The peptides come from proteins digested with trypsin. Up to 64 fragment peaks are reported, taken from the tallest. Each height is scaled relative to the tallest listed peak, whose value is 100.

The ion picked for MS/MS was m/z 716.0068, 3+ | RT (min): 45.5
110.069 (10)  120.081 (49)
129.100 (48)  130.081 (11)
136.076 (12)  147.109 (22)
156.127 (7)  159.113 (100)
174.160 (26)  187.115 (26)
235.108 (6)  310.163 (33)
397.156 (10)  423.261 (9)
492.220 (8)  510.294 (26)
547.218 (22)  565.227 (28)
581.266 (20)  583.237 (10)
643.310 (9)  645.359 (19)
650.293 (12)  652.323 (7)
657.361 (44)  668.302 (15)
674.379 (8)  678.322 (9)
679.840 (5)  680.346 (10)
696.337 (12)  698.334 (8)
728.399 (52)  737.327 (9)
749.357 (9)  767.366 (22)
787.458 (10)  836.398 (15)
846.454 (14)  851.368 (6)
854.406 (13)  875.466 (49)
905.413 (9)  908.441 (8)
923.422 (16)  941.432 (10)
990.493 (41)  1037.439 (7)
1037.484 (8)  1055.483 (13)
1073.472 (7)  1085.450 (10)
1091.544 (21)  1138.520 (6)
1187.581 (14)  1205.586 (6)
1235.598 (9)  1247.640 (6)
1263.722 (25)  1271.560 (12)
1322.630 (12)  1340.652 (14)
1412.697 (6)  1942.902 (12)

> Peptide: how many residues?
Peptide length = 20 residues.

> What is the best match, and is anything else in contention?
SVDGHSLASSNTDFAFSLYK, 99%

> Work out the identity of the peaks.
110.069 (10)[immonium H]  120.081 (49)[immonium F]
129.100 (48)[?]  130.081 (11)[?]
136.076 (12)[immonium Y]  147.109 (22)[?]
156.127 (7)[?]  159.113 (100)[a2]
174.160 (26)[?]  187.115 (26)[?]
235.108 (6)[internal FS]  310.163 (33)[?]
397.156 (10)[?]  423.261 (9)[y3]
492.220 (8)[?]  510.294 (26)[y4]
547.218 (22)[?]  565.227 (28)[?]
581.266 (20)[?]  583.237 (10)[?]
643.310 (9)[?]  645.359 (19)[?]
650.293 (12)[?]  652.323 (7)[?]
657.361 (44)[y5]  668.302 (15)[?]
674.379 (8)[?]  678.322 (9)[b7-H2O]
679.840 (5)[?]  680.346 (10)[?]
696.337 (12)[b7]  698.334 (8)[?]
728.399 (52)[y6]  737.327 (9)[?]
749.357 (9)[b8-H2O]  767.366 (22)[b8]
787.458 (10)[?]  836.398 (15)[b9-H2O]
846.454 (14)[?]  851.368 (6)[?]
854.406 (13)[b9]  875.466 (49)[y7]
905.413 (9)[?]  908.441 (8)[?]
923.422 (16)[b10-H2O]  941.432 (10)[b10]
990.493 (41)[y8]  1037.439 (7)[?]
1037.484 (8)[?]  1055.483 (13)[b11]
1073.472 (7)[?]  1085.450 (10)[?]
1091.544 (21)[y9]  1138.520 (6)[b12-H2O]
1187.581 (14)[y10-H2O]  1205.586 (6)[y10]
1235.598 (9)[?]  1247.640 (6)[?]
1263.722 (25)[?]  1271.560 (12)[b13]
1322.630 (12)[?]  1340.652 (14)[?]
1412.697 (6)[?]  1942.902 (12)[y18-NH3]

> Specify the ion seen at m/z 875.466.
The signal at m/z 875.466 is annotated y7: the last 7 residues (FAFSLYK), charge 1+.

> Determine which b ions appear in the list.
b7, b8, b9, b10, b11 and b13.